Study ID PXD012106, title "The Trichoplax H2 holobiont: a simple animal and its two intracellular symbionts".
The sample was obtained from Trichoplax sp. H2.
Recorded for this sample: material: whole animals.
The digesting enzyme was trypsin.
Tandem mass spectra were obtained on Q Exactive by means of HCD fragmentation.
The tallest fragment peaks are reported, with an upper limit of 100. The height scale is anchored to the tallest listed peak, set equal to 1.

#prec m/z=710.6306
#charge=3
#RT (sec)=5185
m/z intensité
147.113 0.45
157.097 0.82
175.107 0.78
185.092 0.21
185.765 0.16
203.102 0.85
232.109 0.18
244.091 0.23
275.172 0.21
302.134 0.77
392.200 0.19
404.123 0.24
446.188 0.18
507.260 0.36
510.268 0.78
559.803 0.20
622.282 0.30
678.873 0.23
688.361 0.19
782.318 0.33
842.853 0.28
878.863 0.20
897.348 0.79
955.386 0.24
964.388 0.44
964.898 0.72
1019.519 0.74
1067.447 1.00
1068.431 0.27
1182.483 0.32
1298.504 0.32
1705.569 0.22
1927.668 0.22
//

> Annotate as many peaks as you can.
y1 at 147.113; y4 at 507.260; y5 at 622.282; y6 at 782.318; y7 at 897.348; y9 at 1067.447; y10 at 1182.483; y14^2 at 842.853; y16^2 at 964.388; b2 at 203.102; b4 at 446.188; y16-H2O^2 at 955.386; b2-H2O at 185.092; a2 at 175.107; internal-DQ at 244.091; internal-DQC(cam) at 404.123; y16^2 iso1 at 964.898

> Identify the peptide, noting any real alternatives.
TTDQC(cam)VKDN(deam)GLDC(cam)DC(cam)SIK (95%)

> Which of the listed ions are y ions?
y1, y4, y5, y6, y7, y9, y10, y14 and y16.